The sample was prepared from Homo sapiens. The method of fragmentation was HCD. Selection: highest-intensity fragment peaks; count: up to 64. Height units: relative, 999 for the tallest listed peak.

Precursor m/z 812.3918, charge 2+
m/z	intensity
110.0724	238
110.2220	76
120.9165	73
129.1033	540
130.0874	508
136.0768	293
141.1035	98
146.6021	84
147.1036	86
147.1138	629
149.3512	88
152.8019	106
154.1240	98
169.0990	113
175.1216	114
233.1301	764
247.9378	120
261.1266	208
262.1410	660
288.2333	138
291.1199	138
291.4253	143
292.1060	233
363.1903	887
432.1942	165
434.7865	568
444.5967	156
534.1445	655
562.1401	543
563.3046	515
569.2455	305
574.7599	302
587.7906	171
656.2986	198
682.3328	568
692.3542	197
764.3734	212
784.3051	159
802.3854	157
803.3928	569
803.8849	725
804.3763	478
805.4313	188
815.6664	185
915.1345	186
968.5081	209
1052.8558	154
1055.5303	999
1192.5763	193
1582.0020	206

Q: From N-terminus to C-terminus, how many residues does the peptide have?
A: The peptide has 14 residues.

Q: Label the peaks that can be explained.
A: 147.1138 = y1 | 262.1410 = y2 | 363.1903 = y3 | 563.3046 = y5 | 692.3542 = y6 | 805.4313 = y7 | 968.5081 = y8 | 1055.5303 = y9 | 1192.5763 = y10 | 682.3328 = y12^2+ | 261.1266 = b2 | 432.1942 = b4 | 569.2455 = b5 | 574.7599 = b10^2+ | 129.1033 = y1-H2O | 130.0874 = y1-NH3 | 587.7906 = y10-H2O^2+ | 233.1301 = a2 | 803.3928 = precursor-H2O^2+ | 803.8849 = precursor-NH3^2+ | 110.0724 = H immonium | 136.0768 = Y immonium

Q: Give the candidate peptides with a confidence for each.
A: PYGNHSYLESLTDK
Confidence: very high
Other candidates: none